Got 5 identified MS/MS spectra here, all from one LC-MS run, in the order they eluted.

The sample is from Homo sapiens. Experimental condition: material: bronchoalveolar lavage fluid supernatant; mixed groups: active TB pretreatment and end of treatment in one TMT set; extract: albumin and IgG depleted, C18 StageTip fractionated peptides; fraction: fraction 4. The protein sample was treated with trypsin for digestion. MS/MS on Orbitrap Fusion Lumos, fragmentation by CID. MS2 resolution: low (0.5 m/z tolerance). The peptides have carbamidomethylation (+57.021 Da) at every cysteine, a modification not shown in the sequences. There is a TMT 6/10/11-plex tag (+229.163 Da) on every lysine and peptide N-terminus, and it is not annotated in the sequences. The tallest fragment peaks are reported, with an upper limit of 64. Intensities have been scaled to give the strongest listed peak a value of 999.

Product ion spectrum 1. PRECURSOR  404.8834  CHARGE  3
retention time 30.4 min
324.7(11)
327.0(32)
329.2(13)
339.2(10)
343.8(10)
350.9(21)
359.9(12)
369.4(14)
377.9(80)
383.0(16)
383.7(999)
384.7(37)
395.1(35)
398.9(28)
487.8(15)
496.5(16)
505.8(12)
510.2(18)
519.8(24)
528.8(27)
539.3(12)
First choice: RLGM[Oxidation]DGYR - 0.90
Matched peaks:
mz,ion
395.1,y3
519.8,b7 2+

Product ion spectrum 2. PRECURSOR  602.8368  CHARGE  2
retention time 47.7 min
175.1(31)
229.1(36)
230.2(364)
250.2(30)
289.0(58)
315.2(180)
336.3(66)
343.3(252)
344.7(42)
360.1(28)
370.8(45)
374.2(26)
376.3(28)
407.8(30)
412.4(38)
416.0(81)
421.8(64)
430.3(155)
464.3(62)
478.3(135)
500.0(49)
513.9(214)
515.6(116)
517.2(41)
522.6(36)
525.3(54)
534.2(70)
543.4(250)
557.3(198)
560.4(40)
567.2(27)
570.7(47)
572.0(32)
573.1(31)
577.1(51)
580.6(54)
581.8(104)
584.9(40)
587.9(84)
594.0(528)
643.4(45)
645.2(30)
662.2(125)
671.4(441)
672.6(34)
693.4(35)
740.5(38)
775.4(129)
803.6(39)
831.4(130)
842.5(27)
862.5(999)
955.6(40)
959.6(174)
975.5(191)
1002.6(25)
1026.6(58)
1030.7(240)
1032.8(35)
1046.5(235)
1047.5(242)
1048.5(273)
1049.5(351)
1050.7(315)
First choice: ISLQCQAR - 0.99
Matched peaks:
mz,ion
175.1,y1
229.1,y2-NH3
315.2,a1
343.3,b1
374.2,y3
412.4,b2-H2O
430.3,b2
517.2,y4-NH3
525.3,b3-H2O
534.2,y4
543.4,b3
594.0,parent-H2O 2+
643.4,a4
645.2,y5-NH3
662.2,y5
671.4,b4
775.4,y6
831.4,b5
862.5,y7
959.6,b6
1002.6,a7

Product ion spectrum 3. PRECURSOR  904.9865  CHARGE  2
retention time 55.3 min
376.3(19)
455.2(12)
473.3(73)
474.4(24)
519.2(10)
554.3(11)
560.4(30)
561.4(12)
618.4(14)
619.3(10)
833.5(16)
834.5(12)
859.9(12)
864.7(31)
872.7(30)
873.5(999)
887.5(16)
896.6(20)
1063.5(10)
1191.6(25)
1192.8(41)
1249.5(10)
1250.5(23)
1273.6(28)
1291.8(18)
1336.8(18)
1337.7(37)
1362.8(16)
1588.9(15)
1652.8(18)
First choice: AM[Oxidation]AVGATECISPK - 0.90
Matched peaks:
mz,ion
376.3,y1
473.3,y2
474.4,y2 13C
519.2,b3
560.4,y3
561.4,y3 13C
618.4,b4
833.5,y5
1191.6,y9
1273.6,y10-NH3

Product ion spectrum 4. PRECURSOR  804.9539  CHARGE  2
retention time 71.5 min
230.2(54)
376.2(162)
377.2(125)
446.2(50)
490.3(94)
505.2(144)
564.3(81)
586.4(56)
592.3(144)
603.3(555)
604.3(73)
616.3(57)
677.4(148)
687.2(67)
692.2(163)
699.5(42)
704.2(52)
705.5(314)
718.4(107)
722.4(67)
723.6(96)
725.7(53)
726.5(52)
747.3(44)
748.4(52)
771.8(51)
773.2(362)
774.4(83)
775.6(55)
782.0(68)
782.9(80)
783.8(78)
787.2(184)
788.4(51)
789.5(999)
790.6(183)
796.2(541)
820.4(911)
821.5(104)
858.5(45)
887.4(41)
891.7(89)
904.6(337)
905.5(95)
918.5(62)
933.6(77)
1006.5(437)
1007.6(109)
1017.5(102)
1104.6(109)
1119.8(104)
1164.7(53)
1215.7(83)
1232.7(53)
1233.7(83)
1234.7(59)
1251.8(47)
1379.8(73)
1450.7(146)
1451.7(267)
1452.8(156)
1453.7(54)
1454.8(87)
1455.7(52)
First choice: M[Oxidation]QVSSLNEVK - 0.85
Matched peaks:
mz,ion
376.2,y1
377.2,b1
505.2,b2
718.4,y4
796.2,parent-H2O 2+
918.5,y6
1104.6,y8
1215.7,y9-NH3 or b9-H2O
1232.7,y9
1233.7,b9
1234.7,b9 13C

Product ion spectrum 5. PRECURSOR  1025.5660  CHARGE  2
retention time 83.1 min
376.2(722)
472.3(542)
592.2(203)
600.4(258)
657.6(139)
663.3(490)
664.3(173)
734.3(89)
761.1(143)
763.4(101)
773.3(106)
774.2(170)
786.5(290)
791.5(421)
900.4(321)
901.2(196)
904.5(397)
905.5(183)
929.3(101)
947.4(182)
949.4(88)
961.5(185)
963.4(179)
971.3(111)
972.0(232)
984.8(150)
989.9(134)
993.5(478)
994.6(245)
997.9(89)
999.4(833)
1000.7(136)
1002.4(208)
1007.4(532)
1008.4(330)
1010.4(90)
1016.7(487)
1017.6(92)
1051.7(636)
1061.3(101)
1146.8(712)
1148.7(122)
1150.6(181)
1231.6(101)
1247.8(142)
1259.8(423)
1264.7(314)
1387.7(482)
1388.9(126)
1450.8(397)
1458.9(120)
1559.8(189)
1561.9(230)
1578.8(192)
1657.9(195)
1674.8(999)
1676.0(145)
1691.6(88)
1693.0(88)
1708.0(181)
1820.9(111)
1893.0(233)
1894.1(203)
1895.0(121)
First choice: LEQGENVFLQATDK - 0.99
Matched peaks:
mz,ion
376.2,y1
472.3,b2
592.2,y3
600.4,b3
657.6,b4
663.3,y4
664.3,y4 13C
786.5,b5
791.5,y5
900.4,b6
901.2,b6 13C
904.5,y6
905.5,y6 13C
999.4,b7
1016.7,parent-H2O 2+
1051.7,y7
1146.8,b8
1150.6,y8
1231.6,a9
1259.8,b9
1264.7,y9
1387.7,b10
1388.9,b10 13C
1450.8,y11
1458.9,b11
1559.8,b12
1561.9,y12-NH3
1578.8,y12
1657.9,b13-NH3
1674.8,b13
1676.0,b13 13C